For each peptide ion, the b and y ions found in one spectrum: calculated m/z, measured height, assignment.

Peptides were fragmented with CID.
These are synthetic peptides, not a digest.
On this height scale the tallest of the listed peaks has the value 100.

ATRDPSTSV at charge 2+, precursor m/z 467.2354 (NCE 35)
173.092 2 b2
205.118 51 y2
271.140 1 b5^2+
306.166 13 y3
314.656 1 b6^2+
329.193 8 b3
365.180 10 b7^2+
393.198 1 y4
408.696 98 b8^2+
431.717 9 y8^2+
444.220 54 b4
490.251 24 y5
541.273 5 b5
605.278 5 y6
628.305 28 b6
729.353 100 b7
761.379 9 y7
816.385 19 b8

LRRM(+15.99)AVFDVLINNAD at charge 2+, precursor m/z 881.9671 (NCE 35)
270.192 3 b2
319.125 1 y3
426.294 5 b3
433.168 10 y4
503.269 38 b8^2+
546.252 13 y5
552.803 5 b9^2+
573.329 3 b4
609.345 16 b10^2+
644.366 3 b5
659.336 6 y6
665.887 18 b11^2+
722.908 8 b12^2+
743.435 3 b6
747.375 13 y13^2+
758.404 85 y7
779.930 22 b13^2+
815.448 28 b14^2+
873.431 32 y8
890.503 4 b7
1005.530 100 b8
1020.500 3 y9
1104.598 5 b9
1217.682 3 b10
1493.742 4 y13

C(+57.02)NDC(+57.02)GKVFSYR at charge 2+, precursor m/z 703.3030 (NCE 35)
275.081 7 b2
338.182 7 y2
368.131 5 b6^2+
390.108 13 b3
400.227 7 y6^2+
417.665 3 b7^2+
425.214 22 y3
428.737 5 y7^2+
508.753 18 y8^2+
534.716 2 b9^2+
550.138 12 b4
566.266 15 y9^2+
572.283 55 y4
607.160 12 b5
616.247 10 b10^2+
623.288 13 y10^2+
671.351 100 y5
735.255 7 b6
799.446 13 y6
834.323 13 b7
856.468 12 y7
981.392 7 b8
1016.498 15 y8
1131.525 10 y9
1231.487 3 b10

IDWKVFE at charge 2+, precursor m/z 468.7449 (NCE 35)
148.060 7 y1
229.118 47 b2
295.129 10 y2
354.689 6 y5^2+
394.197 5 y3
395.218 11 b6^2+
412.203 7 y6^2+
415.198 6 b3
522.292 12 y4
543.293 4 b4
642.361 7 b5
708.372 100 y5
789.429 22 b6
823.398 22 y6

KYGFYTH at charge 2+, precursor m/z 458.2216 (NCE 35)
156.077 25 y1
257.124 7 y2
292.166 10 b2
349.187 2 b3
394.174 2 y6^2+
420.188 9 y3
496.255 3 b4
567.256 5 y4
624.278 59 y5
659.319 4 b5
760.366 28 b6
787.341 100 y6

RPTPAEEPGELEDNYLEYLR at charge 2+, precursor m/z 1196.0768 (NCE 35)
451.266 8 y3
452.262 3 b4
523.299 2 b5
580.309 2 y4
652.341 13 b6
693.393 2 y5
768.352 1 b14^2+
781.384 25 b7
849.884 2 b15^2+
856.456 4 y6
906.426 1 b16^2+
935.458 3 b9
970.499 100 y7
970.947 55 b17^2+
1018.976 2 y17^2+
1052.479 1 b18^2+
1064.501 16 b10
1069.500 3 y18^2+
1085.526 17 y8
1109.021 2 b19^2+
1118.026 2 y19^2+
1177.585 6 b11
1214.569 2 y9
1306.627 12 b12
1327.653 15 y10
1421.654 62 b13
1456.695 2 y11
1513.717 2 y12
1535.697 3 b14
1610.770 40 y13
1698.761 2 b15
1739.812 8 y14
1811.845 2 b16
1940.887 7 b17

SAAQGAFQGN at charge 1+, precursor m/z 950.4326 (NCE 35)
358.172 6 b4
415.194 2 b5
465.209 21 y4
486.231 23 b6
536.246 11 y5
593.268 34 y6
633.299 53 b7
721.326 58 y7
761.358 100 b8
792.363 84 y8
818.379 85 b9
863.401 3 y9

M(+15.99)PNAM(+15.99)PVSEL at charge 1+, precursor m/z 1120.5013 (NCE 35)
348.177 3 y3
359.138 2 b3
430.175 13 b4
544.298 100 y5
577.211 96 b5
674.264 3 b6
691.333 31 y6
762.370 32 y7
773.332 56 b7
860.364 23 b8
876.413 38 y8
973.466 8 y9
989.407 74 b9

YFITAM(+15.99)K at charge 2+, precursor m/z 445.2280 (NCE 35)
147.113 2 y1
294.148 1 y2
311.139 45 b2
365.185 5 y3
424.223 8 b3
466.233 24 y4
525.271 3 b4
579.317 100 y5
726.385 7 y6
743.343 2 b6

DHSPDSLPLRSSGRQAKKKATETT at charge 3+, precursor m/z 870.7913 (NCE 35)
253.093 5 b2
340.125 7 b3
552.205 7 b5
650.336 3 y6
746.908 3 y14^2+
753.376 5 b14^2+
778.430 5 y7
817.406 3 b15^2+
824.958 26 y15^2+
849.374 9 b8
852.924 10 b16^2+
916.972 5 b17^2+
930.026 5 y17^2+
981.019 5 b18^2+
986.569 2 y18^2+
1030.085 55 y19^2+
1045.067 10 b19^2+
1080.585 3 b20^2+
1087.598 5 y20^2+
1105.621 3 y10
1118.559 5 b10
1136.124 100 y21^2+
1179.640 45 y22^2+
1195.630 2 b22^2+

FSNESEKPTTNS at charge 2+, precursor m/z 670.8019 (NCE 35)
220.093 12 y2
321.140 14 y3
349.151 9 b3
460.211 16 b8^2+
478.193 47 b4
496.730 9 y9^2+
519.241 100 y5
553.752 9 y10^2+
565.225 23 b5
597.268 14 y11^2+
618.281 60 b11^2+
647.336 65 y6
694.268 60 b6
776.378 28 y7
822.363 84 b7
863.411 88 y8
992.453 21 y9
1020.463 30 b9
1106.496 21 y10
1121.511 65 b10

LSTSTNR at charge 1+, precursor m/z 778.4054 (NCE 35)
289.162 18 y2
302.171 7 b3
389.203 10 b4
390.210 38 y3
477.242 70 y4
490.251 26 b5
578.289 100 y5
604.294 41 b6
665.321 36 y6

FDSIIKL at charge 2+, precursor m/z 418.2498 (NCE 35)
132.102 11 y1
260.197 23 y2
263.103 68 b2
287.202 2 y5^2+
344.716 2 y6^2+
350.135 9 b3
352.703 7 b6^2+
373.281 30 y3
463.219 8 b4
486.365 12 y4
573.397 100 y5
576.303 23 b5
688.424 12 y6
704.398 21 b6